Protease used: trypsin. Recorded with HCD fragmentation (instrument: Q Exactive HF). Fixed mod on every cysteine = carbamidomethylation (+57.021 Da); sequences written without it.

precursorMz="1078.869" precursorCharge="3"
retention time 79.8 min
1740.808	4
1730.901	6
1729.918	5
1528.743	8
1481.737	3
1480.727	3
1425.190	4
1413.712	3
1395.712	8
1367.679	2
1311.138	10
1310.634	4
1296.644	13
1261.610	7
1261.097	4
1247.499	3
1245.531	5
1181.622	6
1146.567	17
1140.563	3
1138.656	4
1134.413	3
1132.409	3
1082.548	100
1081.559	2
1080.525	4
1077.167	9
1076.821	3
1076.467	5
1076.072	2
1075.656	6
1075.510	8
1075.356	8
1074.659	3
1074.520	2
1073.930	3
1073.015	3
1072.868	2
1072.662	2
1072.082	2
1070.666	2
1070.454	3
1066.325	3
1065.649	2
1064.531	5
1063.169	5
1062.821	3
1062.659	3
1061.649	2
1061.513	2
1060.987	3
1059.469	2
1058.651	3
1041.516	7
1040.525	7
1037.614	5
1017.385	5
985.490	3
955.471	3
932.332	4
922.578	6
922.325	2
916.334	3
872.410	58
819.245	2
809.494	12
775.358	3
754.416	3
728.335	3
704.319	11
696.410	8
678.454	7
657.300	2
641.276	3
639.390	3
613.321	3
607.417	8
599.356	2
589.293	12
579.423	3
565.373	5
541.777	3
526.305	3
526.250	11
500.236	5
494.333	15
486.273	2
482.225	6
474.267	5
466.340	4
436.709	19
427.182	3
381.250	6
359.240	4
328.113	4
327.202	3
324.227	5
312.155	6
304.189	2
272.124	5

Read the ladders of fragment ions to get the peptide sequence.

In neutral form, the 3+ precursor at m/z 1078.869 has a mass of 3233.585 Da.

With water plus a proton (19.018) as the starting point, the y ladder from the C-terminus reads:
y 359.240: +340.222 = a gap of unknown composition
y 474.267: +115.027 = D
y 589.293: +115.026 = D
y 704.319: +115.026 = a mass that would fit D
y 775.358: +71.039 = A
y 872.410: +97.052 = P
y 985.490: +113.080 = L/I
y 1082.548: +97.058 = P
y 1181.622: +99.074 = V
y 1296.644: +115.022 = D
y 1395.712: +99.068 = V
From the final y ion to the full peptide (MH+): 1838.88 = a gap of unknown composition

Reading from the N-terminal end, the b series starts at a proton (1.007):
b 381.250: +380.243 = a gap of unknown composition
b 494.333: +113.083 = L/I
b 607.417: +113.084 = L/I
b 678.454: +71.037 = A
b 809.494: +131.040 = M
b 922.578: +113.084 = L/I
b 1037.614: +115.036 = D
b 1138.656: +101.042 = T
b 1413.712: +275.056 = maybe C(+57.02) + D; order not shown
b 1528.743: +115.031 = D
b 1740.808: +212.065 = maybe D + P; order not shown

The complement of y 1395.712 lies 99.08 from b 1740.808: V

That gives [380.243]LLAMLDT[275.056]D[212.065]VVDVPLPA[115.026]DD[340.222]; these steps do not settle the rest. Read L as L or I.

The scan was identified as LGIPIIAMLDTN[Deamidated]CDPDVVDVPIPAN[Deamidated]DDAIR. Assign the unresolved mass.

Gap 380.243 -> LGIP (380.242)
Gap 275.056 -> N[Deamidated]C[Carbamidomethyl] (275.058)
Gap 212.065 -> PD (212.080)
Gap 115.026 -> N[Deamidated] (115.027)
Gap 340.222 -> AIR (340.222)
Total: 3233.584 Da calculated, 3233.585 Da from the precursor.

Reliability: near certain, 98%
Identified fragments:
  359.240 y3+
  474.267 y4+
  589.293 y5+
  704.319 y6+
  775.358 y7+
  872.410 y8+
  436.709 y8++
  985.490 y9+
  1082.548 y10+
  541.777 y10++
  1181.622 y11+
  1296.644 y12+
  1395.712 y13+
  381.250 b4+
  494.333 b5+
  607.417 b6+
  678.454 b7+
  809.494 b8+
  922.578 b9+
  1037.614 b10+
  1138.656 b11+
  1413.712 b13+
  1528.743 b14+
  1740.808 b16+
  1064.531 y10-H2O+
  466.340 a5+
  579.423 a6+
  1072.868 p-H2O+++
  312.155 int(PDV)
  324.227 int(IPI)
  328.113 int(DPD)
  427.182 int(DPDV)
  526.250 int(PDVVD)
  526.305 int(PIIAM)
  639.390 int(PIIAML)